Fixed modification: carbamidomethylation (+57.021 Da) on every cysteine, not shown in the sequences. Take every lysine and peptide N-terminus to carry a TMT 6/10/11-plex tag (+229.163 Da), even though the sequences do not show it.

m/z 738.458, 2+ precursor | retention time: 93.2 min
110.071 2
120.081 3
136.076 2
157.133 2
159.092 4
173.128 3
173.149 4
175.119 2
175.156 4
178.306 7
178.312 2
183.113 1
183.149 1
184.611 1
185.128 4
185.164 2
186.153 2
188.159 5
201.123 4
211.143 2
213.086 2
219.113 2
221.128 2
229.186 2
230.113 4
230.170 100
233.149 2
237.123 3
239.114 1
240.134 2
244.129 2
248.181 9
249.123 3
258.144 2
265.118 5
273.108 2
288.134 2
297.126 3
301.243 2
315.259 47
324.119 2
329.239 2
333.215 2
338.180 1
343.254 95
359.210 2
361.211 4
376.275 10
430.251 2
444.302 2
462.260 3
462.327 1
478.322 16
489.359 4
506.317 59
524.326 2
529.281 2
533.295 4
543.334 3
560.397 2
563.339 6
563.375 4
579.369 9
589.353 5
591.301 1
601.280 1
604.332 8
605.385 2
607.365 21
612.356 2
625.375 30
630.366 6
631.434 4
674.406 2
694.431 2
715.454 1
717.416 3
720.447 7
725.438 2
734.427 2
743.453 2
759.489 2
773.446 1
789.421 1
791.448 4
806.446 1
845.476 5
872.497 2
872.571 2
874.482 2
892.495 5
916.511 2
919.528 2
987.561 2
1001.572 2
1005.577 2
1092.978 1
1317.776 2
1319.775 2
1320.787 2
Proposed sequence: MTAALQAALK
Estimated confidence: strong
Not ruled out: n/a
Modifications: only the fixed ones | Formula: C60[13C]8H120N14[15N]2O17S | Monoisotopic mass: 1474.8947 Da | Cleavages seen: 9 of 9 | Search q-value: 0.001 | From protein: Actin-related protein 2/3 complex subunit 5 (Arpc5, Q9CPW4) | Taxon: Mus musculus | Order not fixed by the main ion series: none
Fragment ions:
230.170	cleaved tag
333.215	a1+
361.211	b1+
376.275	y1+
462.260	b2+
489.359	y2+
533.295	b3+
560.397	y3+
604.332	b4+
631.434	y4+
717.416	b5+
759.489	y5+
845.476	b6+
872.571	y6+
916.511	b7+

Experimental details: Taxonomy: Mus musculus. Sample details: material: jejunal tissue. The sample was digested using trypsin. The mass spectrometer used was Orbitrap Fusion Lumos, with HCD as the fragmentation method.